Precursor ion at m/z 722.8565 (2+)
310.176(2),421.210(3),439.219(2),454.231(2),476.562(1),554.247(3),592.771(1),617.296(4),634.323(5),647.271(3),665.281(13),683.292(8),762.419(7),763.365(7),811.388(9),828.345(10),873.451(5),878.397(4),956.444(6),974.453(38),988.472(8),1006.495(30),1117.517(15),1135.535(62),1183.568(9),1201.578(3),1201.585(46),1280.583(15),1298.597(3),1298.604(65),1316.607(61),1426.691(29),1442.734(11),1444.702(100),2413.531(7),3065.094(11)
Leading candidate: KDNIYKEDEYK
Estimated confidence: 99%
Modifications: none
Monoisotopic mass: 1443.6882 Da
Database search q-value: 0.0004
Precursor neutral mass: 1443.698 Da
Stretches of unproven order: N3-I4
Fragment annotation: y2 = 310.176 | y3 = 439.219 | y4 = 554.247 | y5 = 683.292 | y6 = 811.388 | y7 = 974.453 | y9 = 1201.578 | y10 = 1316.607 | b5 = 634.323 | b6 = 762.419 | b8 = 1006.495 | b9 = 1135.535 | b10 = 1298.597 | y3-H2O = 421.210 | y5-H2O = 665.281 | y7-H2O = 956.444 | y9-H2O = 1183.568 | b4-NH3 = 454.231 | b5-NH3 = 617.296 | b7-H2O = 873.451 | b8-H2O = 988.472 | b9-H2O = 1117.517 | b10-H2O = 1280.583 | prec = 1444.702

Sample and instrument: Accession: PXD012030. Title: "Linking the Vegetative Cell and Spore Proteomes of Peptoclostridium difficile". The biological source of the sample is Clostridioides difficile 630. The sample: strain: 630; method: 15N metabolic labelling; ZIC-HILIC fractionation; nanoLC FT-ICR MS/MS. Proteins were cut into peptides with trypsin.